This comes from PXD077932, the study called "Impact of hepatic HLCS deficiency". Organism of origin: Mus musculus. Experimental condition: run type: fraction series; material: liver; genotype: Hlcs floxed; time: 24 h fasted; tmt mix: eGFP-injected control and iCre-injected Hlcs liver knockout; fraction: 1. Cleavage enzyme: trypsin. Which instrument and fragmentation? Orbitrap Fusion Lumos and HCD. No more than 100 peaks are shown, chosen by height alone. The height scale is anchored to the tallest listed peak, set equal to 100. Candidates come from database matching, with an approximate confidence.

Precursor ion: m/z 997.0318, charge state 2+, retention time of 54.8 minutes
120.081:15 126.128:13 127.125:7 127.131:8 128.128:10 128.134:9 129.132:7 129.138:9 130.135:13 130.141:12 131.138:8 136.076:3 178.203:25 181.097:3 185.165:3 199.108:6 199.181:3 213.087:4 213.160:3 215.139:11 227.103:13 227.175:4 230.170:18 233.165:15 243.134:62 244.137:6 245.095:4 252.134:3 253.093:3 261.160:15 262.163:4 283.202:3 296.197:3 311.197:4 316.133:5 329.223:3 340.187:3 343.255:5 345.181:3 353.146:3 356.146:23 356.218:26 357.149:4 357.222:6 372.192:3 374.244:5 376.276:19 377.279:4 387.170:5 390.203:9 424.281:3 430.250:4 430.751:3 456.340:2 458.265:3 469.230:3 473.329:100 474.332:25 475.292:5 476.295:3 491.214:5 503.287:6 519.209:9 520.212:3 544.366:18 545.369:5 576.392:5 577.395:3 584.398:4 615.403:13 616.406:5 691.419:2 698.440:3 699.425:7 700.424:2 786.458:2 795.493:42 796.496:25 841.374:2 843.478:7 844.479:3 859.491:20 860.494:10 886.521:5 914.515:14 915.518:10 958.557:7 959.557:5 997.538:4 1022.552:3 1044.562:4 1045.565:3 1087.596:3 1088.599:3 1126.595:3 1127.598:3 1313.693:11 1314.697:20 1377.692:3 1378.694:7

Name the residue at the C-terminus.
It is lysine (K).

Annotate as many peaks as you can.
120.08 -> immonium F; 126.13 -> reporter ion; 127.13 -> reporter ion; 127.13 -> reporter ion; 128.13 -> reporter ion; 128.13 -> reporter ion; 129.13 -> reporter ion; 129.14 -> reporter ion; 130.14 -> reporter ion; 130.14 -> reporter ion; 131.14 -> reporter ion; 136.08 -> immonium Y; 199.11 -> PE-CO internal; 215.14 -> a2; 227.10 -> PE internal; 230.17 -> whole tag; 233.17 -> LF-CO internal; 243.13 -> b2; 244.14 -> b2 isotope; 245.10 -> PM[+15.9949] internal; 261.16 -> LF internal; 262.16 -> LF internal isotope; 316.13 -> PM[+15.9949]A internal; 340.19 -> LPE internal; 356.15 -> PEE internal; 356.22 -> b3; 357.15 -> PEE internal isotope; 357.22 -> b3 isotope; 372.19 -> ELF-H2O internal; 374.24 -> LFL internal; 376.28 -> y1; 377.28 -> y1 isotope; 387.17 -> PM[+15.9949]AA internal; 390.20 -> ELF internal; 469.23 -> LPEE internal; 473.33 -> y2; 474.33 -> y2 isotope; 475.29 -> a4; 476.30 -> a4 isotope; 503.29 -> b4; 519.21 -> PEEY internal; 520.21 -> PEEY internal isotope; 544.37 -> y3; 545.37 -> y3 isotope; 615.40 -> y4; 616.41 -> y4 isotope; 698.44 -> y5-CH4SO; 795.49 -> y6-CH4SO; 796.50 -> y6-CH4SO isotope; 859.49 -> y6; 860.49 -> y6 isotope; 958.56 -> y7-CH4SO; 959.56 -> y7-CH4SO isotope; 1022.55 -> y7; 1087.60 -> y8-CH4SO; 1088.60 -> y8-CH4SO isotope; 1313.69 -> y10-CH4SO; 1377.69 -> y10

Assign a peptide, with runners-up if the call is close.
- LELFLPEEYPM[+15.9949]AAPK[+229.1629] (0.99)

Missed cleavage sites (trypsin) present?
None.

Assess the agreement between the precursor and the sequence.
That is an error of +0.5 ppm, since the calculated m/z is 997.0313.

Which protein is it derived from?
Ubiquitin-conjugating enzyme E2 N (Ube2n, P61089), residues 54 to 68.

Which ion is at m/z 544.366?
mz=544.366; ion=y3; description=the last 3 residues (APK), charge 1+